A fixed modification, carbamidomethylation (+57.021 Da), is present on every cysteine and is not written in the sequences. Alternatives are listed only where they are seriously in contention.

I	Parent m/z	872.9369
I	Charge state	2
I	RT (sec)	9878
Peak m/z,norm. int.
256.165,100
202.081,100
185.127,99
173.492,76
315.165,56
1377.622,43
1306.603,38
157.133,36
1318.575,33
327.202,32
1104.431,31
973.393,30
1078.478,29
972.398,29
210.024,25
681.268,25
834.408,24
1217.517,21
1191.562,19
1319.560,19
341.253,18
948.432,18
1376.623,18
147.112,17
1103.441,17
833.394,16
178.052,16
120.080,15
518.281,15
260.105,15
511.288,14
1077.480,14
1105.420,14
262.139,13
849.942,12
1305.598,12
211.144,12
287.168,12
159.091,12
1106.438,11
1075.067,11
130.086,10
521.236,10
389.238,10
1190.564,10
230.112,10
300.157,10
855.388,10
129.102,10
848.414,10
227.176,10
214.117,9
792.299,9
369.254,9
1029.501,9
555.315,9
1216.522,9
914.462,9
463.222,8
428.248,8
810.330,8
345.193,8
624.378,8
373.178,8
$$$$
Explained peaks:
mz,ion
129.10,y1-H2O
130.09,y1-NH3
147.11,y1
157.13,a2
159.09,imm. W
185.13,b2
256.17,b3
300.16,int(LAD)
327.20,int(AALA)
341.25,a4
369.25,b4
389.24,y3
518.28,y4
555.32,b6
833.39,y6
948.43,y7
1077.48,y8
1190.56,y9
1305.60,y10
1376.62,y11
Possible identities:
#1 LAALADLEDWEELEK - 0.99
Modified residues: none | Molecular formula: C78H121N17O28 | Mass error: +1.5 ppm | Backbone bonds with an ion: 11 of 14 | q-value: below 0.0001 | Protein: Vacuolar protein sorting-associated protein 16 homolog (Vps16, Q920Q4) | Location: 731-745 | Observed mass: 1743.859 Da

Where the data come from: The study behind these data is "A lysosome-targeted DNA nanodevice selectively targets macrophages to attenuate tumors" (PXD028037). The analysed material came from Mus musculus. The digestion used trypsin. The instrument was Orbitrap Fusion Lumos, and the fragmentation method was HCD.